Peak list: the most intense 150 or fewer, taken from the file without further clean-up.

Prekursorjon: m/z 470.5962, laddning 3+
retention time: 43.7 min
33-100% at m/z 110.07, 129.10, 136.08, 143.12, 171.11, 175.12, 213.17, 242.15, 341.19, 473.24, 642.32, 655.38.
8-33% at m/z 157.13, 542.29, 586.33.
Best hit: KGDLAGIITAEHGK
Confidence in the match: probable, 90%
Mods: none; Calculated monoisotopic mass: 1408.7674 Da; Cleavages seen: 4 of 13; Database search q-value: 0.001; Observed mass: 1408.767 Da; Residues whose order the peaks leave open: K1-G6, T9-E11, H12-K14
Matched peaks: 110.07 [imm(H)], 129.10 [y1-H2O+], 655.38 [b7+], 341.19 [y3+], 642.32 [y6+], 242.15 [int(LAG)], 542.29 [b6+]

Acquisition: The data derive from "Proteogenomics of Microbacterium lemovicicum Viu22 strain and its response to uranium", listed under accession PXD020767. The sample is from Microbacterium sp. LEw-1055. Conditions of this sample: strain: Viu22. Protein digestion was performed with trypsin. Acquired on Q Exactive HF.